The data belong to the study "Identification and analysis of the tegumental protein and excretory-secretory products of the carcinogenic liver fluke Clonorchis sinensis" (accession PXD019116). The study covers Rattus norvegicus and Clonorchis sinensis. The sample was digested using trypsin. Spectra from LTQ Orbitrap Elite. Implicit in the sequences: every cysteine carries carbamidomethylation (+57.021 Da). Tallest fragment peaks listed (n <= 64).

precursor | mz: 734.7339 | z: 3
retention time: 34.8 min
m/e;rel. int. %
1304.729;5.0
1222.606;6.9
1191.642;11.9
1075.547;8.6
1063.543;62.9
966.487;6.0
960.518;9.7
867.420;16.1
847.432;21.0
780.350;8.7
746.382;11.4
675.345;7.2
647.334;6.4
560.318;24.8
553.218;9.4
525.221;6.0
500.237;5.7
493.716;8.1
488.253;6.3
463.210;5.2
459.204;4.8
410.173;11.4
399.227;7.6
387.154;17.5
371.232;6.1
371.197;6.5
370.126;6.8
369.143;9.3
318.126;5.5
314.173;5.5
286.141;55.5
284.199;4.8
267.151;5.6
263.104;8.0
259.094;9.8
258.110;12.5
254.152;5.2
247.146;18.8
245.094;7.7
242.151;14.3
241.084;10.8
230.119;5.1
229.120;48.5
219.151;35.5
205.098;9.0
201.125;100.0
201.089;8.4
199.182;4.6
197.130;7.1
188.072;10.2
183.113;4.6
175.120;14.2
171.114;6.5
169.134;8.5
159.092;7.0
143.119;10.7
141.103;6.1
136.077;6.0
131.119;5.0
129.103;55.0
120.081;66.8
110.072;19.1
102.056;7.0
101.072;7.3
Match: DLGLIQEEIKPVGYAIQCR (0.99)
Formula: C97H160N26O30S
Calculated monoisotopic mass: 2201.1514 Da
Mass error: +12.9 ppm
Order not shown by the fragments: D1-L2, I5-E8, G13-Y14, A15-I16, Q17-C18
Ion assignments:
ion	m/z
imm(Q)	101.072
imm(E)	102.056
imm(Y)	136.077
y1	175.120
a2	201.125
b2	229.120
PVG internal	254.152
LGL internal	284.199
b3	286.141
y2-NH3	318.126
QEE-H2O internal	369.143
IQE internal	371.197
a4	371.232
QEE internal	387.154
b4	399.227
y3	463.210
PVGYA internal	488.253
IQEE internal	500.237
y5	647.334
y7	867.420
y8	966.487
y9	1063.543
y10	1191.642
y11	1304.729